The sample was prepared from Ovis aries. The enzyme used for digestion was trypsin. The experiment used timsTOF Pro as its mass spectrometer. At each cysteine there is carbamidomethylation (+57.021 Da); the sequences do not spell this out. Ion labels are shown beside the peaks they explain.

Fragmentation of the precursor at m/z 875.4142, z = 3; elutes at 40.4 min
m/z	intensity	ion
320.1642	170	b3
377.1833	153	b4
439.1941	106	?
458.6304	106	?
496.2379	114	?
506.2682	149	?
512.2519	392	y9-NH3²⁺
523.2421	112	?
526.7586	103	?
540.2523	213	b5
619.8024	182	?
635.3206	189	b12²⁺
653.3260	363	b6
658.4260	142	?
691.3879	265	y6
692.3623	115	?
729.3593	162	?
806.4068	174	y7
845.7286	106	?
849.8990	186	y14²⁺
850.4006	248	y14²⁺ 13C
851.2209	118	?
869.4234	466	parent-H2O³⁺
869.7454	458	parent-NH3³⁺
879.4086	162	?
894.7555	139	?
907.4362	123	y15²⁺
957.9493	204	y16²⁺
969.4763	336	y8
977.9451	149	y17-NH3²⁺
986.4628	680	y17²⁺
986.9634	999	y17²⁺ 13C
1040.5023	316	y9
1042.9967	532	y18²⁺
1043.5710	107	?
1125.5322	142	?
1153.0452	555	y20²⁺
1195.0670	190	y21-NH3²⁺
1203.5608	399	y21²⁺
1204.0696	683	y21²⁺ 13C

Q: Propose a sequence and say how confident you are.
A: AFTGYLGTDQSKWEAYDATCLVK 99%